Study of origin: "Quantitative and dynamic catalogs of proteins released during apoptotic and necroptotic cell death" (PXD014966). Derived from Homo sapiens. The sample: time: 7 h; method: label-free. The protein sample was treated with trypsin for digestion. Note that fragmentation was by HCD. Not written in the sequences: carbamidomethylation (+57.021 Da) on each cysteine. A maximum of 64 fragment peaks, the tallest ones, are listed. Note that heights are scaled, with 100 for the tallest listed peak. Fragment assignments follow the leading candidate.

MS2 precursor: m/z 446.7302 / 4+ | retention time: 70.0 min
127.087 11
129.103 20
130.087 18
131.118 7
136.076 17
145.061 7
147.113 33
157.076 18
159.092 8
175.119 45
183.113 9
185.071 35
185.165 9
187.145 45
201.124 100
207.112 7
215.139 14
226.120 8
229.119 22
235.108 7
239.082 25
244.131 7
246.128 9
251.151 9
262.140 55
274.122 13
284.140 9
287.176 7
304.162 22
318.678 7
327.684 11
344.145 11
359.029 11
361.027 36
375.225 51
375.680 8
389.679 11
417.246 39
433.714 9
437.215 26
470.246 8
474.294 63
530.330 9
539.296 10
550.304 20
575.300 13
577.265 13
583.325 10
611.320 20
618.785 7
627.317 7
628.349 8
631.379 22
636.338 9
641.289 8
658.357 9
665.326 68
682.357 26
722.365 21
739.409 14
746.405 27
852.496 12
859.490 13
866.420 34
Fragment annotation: 175.119 [y1 +R] | 304.162 [y2 +E] | 417.246 [y3 +L] | 530.330 [y4 +L] | 631.379 [y5 +T] | 746.405 [y6 +D] | 859.490 [y7 +L] | 636.338 [y11++] | 470.246 [y12+++ +H] | 577.265 [b10++] | 618.785 [b11-H2O++] | 235.108 [a2]
Ranked matches:
1) FDLHTSSHLDTLLER	0.99
Intensity explained: 17%
Cleavages seen: 9 of 14
Protein: Serine/threonine-protein phosphatase 6 regulatory subunit 1 (PPP6R1, Q9UPN7)
Organism: Homo sapiens
Residues the ladder does not order: F1-L3, T5-H8